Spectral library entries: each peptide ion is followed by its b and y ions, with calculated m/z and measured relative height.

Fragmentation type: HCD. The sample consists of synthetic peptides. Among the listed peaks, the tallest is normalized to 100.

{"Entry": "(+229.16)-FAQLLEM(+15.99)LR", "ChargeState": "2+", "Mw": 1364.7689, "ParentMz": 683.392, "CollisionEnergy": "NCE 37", "ms2": [[175.1190,74,"y1"],[288.2030,22,"y2"],[377.2386,59,"b1"],[435.2384,11,"y3"],[448.2757,33,"b2"],[564.2810,2,"y4"],[576.3343,76,"b3"],[677.3651,5,"y5"],[689.4184,100,"b4"],[790.4492,4,"y6"],[802.5024,62,"b5"],[918.5077,5,"y7"],[931.5450,77,"b6"],[989.5448,11,"y8"],[1078.5804,7,"b7"],[1191.6646,3,"b8"]]}

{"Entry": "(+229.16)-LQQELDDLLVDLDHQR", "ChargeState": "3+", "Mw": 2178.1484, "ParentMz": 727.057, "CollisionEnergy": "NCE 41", "ms2": [[175.1190,23,"y1"],[220.6219,3,"y3^2"],[278.1353,1,"y4^2"],[303.1775,12,"y2"],[334.6774,4,"y5^2"],[343.2543,30,"b1"],[392.1908,3,"y6^2"],[440.2365,90,"y3"],[441.7250,3,"y7^2"],[471.3128,50,"b2"],[555.2634,14,"y4"],[599.3714,44,"b3"],[668.3475,42,"y5"],[728.4140,75,"b4"],[783.3744,40,"y6"],[841.4981,9,"b5"],[882.4428,40,"y7"],[956.5250,16,"b6"],[995.5269,19,"y8"],[1071.5520,100,"b7"],[1108.6110,4,"y9"],[1184.6360,14,"b8"],[1223.6378,3,"y10"],[1297.7201,2,"b9"],[1338.6648,2,"y11"]]}

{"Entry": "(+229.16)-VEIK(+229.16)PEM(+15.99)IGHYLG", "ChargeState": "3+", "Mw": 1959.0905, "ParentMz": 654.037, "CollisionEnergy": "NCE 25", "ms2": [[736.4333,100,"b9^2"],[804.9628,100,"b10^2"]]}

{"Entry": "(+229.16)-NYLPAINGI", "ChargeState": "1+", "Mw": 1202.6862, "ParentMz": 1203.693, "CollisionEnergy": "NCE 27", "ms2": [[344.2131,7,"b1"],[507.2765,26,"b2"],[584.3402,27,"y6"],[620.3605,100,"b3"],[697.4243,4,"y7"],[717.4133,4,"b4"],[788.4504,22,"b5"],[901.5345,32,"b6"],[1015.5774,14,"b7"],[1072.5989,6,"b8"]]}

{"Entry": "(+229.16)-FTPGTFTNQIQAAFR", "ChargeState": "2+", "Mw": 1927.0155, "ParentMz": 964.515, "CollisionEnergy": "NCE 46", "ms2": [[175.1190,100,"y1"],[322.1874,7,"y2"],[377.2386,68,"b1"],[393.2245,7,"y3"],[464.2616,8,"y4"],[478.2863,26,"b2"],[592.3202,6,"y5"],[632.3605,10,"b4"],[705.4042,13,"y6"],[733.4082,18,"b5"],[833.4628,5,"y7"],[880.4766,8,"b6"],[947.5057,5,"y8"],[981.5243,3,"b7"],[1048.5535,4,"y9"],[1095.5673,5,"b8"],[1195.6218,4,"y10"],[1353.6909,2,"y12"],[1450.7438,6,"y13"]]}

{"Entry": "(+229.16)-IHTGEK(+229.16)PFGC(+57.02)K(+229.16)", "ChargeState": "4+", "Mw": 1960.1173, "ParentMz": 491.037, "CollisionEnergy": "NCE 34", "ms2": [[240.6602,36,"b2^2"],[268.6568,7,"y2^2"],[291.1841,21,"b3^2"],[319.6948,16,"b4^2"],[343.2543,41,"b1"],[375.5658,79,"b6^3"],[376.2757,37,"y1"],[384.2161,41,"b5^2"],[398.9072,2,"y6^3"],[407.9167,15,"b7^3"],[419.2281,57,"y5^2"],[456.9395,7,"b8^3"],[475.9467,5,"b9^3"],[480.3132,52,"b2"],[529.2902,2,"b10^3"],[536.3064,34,"y2"],[562.8450,95,"b6^2"],[581.3608,2,"b3"],[593.3278,100,"y3"],[597.8571,38,"y6^2"],[638.3823,3,"b4"],[662.3784,14,"y7^2"],[684.9056,5,"b8^2"],[690.8891,51,"y8^2"],[713.4164,3,"b9^2"],[740.3962,45,"y4"],[741.4130,30,"y9^2"],[767.4249,9,"b5"],[837.4490,51,"y5"]]}

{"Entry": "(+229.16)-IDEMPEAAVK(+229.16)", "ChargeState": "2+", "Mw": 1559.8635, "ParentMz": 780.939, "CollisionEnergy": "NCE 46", "ms2": [[343.2543,18,"b1"],[376.2757,32,"y1"],[458.2812,100,"b2"],[475.3441,12,"y2"],[546.3813,8,"y3"],[587.3238,59,"b3"],[617.4184,7,"y4"],[718.3643,18,"b4"],[746.4610,2,"y5"],[815.4171,3,"b5"],[843.5137,6,"y6"],[944.4597,8,"b6"],[1015.4968,4,"b7"],[1086.5339,1,"b8"]]}

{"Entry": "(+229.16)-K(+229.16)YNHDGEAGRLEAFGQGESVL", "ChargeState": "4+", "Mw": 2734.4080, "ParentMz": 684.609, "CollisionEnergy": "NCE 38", "ms2": [[132.1019,89,"y1"],[231.1703,29,"y2"],[294.2177,10,"b1^2"],[372.8783,6,"b5^3"],[375.7494,5,"b2^2"],[432.7708,31,"b3^2"],[434.8996,3,"b7^3"],[501.3003,31,"b4^2"],[529.6195,13,"b10^3"],[558.8137,100,"b5^2"],[567.3142,6,"b11^3"],[587.3245,9,"b6^2"],[587.4281,10,"b1"],[610.3284,61,"b12^3"],[634.0074,70,"b13^3"],[651.8458,30,"b7^2"],[683.0302,47,"b14^3"],[687.3643,8,"b8^2"],[702.0374,81,"b15^3"],[744.7236,87,"b16^3"],[763.7307,86,"b17^3"],[793.9256,5,"b10^2"],[806.7449,60,"b18^3"],[835.7556,15,"b19^3"],[836.4149,14,"y8"],[864.5344,12,"b3"],[914.9890,8,"b12^2"],[1001.5933,8,"b4"],[1024.0417,8,"b14^2"],[1052.5525,16,"b15^2"],[1116.6202,18,"b5"],[1145.0924,7,"b17^2"]]}

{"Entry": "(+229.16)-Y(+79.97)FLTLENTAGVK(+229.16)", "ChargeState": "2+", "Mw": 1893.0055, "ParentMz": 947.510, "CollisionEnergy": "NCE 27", "ms2": [[376.2757,100,"y1"],[473.1999,34,"b1"],[475.3441,16,"y2"],[532.3656,45,"y3"],[603.4027,22,"y4"],[620.2683,17,"b2"],[704.4504,15,"y5"],[733.3524,37,"b3"],[818.4933,30,"y6"],[834.4000,17,"b4"],[1060.6200,23,"y8"],[1076.5267,30,"b6"],[1161.6677,27,"y9"],[1190.5696,9,"b7"],[1274.7517,11,"y10"],[1362.6544,6,"b9"],[1419.6759,8,"b10"],[1421.8202,20,"y11"],[1518.7443,28,"b11"]]}

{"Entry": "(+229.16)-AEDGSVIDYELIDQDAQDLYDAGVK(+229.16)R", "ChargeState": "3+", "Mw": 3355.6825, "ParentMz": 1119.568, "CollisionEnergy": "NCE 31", "ms2": [[175.1190,9,"y1"],[266.6920,2,"y2^2"],[301.2073,5,"b1"],[344.7370,5,"y4^2"],[380.2556,100,"y5^2"],[430.2499,6,"b2"],[437.7690,5,"y6^2"],[519.3007,4,"y7^2"],[532.3768,3,"y2"],[545.2769,32,"b3"],[575.8427,46,"y8^2"],[602.2983,2,"b4"],[633.3562,4,"y9^2"],[688.4667,4,"y4"],[689.3303,7,"b5"],[697.3855,4,"y10^2"],[732.9041,43,"y11^2"],[759.5038,13,"y5"],[788.3987,16,"b6"],[790.4175,4,"y12^2"],[854.4468,31,"y13^2"],[874.5308,6,"y6"],[901.4828,15,"b7"],[911.9603,8,"y14^2"],[968.5023,5,"y15^2"],[1016.5098,31,"b8"],[1025.0443,7,"y16^2"],[1037.5941,7,"y7"],[1089.5657,2,"y17^2"],[1150.6782,5,"y8"],[1171.0973,14,"y18^2"],[1179.5731,5,"b9"],[1228.6107,3,"y19^2"],[1265.7051,5,"y9"],[1285.1528,3,"y20^2"],[1308.6157,11,"b10"],[1393.7637,3,"y10"],[1406.7137,10,"y23^2"],[1421.6997,7,"b11"],[1464.2272,1,"y24^2"],[1464.8008,6,"y11"],[1528.7485,1,"y25^2"],[1534.7838,5,"b12"],[1579.8278,3,"y12"],[1591.7927,4,"b25^2"],[1649.8108,8,"b13"],[1707.8864,1,"y13"],[1822.9133,3,"y14"],[1892.8962,3,"b15"]]}